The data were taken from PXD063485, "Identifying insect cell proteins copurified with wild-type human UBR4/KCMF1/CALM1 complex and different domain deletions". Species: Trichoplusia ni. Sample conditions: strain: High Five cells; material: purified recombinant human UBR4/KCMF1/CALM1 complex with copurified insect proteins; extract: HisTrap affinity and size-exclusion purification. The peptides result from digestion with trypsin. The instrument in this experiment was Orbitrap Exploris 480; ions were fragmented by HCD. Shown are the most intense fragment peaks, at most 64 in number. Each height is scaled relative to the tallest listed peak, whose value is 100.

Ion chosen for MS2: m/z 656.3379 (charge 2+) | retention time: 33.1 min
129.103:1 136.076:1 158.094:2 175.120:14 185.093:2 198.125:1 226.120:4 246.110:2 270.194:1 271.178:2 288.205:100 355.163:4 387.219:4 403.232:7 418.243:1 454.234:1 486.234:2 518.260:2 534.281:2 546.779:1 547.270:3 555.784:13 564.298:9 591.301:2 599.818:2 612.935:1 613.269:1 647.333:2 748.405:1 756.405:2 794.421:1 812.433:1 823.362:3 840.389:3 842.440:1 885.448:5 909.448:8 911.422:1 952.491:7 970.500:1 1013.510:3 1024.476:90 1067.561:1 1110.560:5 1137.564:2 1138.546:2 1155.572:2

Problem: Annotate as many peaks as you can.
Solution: 175.120 -> y1+ +R; 288.205 -> y2+ +L; 403.232 -> y3+ +D; 518.260 -> y4+ +D; 387.219 -> y6++ +VR; 564.298 -> y9++ +PQE; 599.818 -> y10++ +A; 185.093 -> b2+ +[Acetyl]-AA; 794.421 -> b7+; 909.448 -> b8+ +D; 1024.476 -> b9+ +D; 1137.564 -> b10+ +L; 158.094 -> y1-NH3+; 270.194 -> y2-H2O+; 271.178 -> y2-NH3+; 756.405 -> y6-NH3+; 885.448 -> y7-NH3+; 1013.510 -> y8-NH3+; 1110.560 -> y9-NH3+; 555.784 -> y9-NH3++; 591.301 -> y10-NH3++; 647.333 -> p-H2O++; 198.125 -> int. PQ-CO; 226.120 -> int. PQ; 355.163 -> int. PQE; 454.234 -> int. PQEV; 486.234 -> int. VRDD

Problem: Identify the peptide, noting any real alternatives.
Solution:
  [Acetyl]-AAPQEVRDDLR: 0.99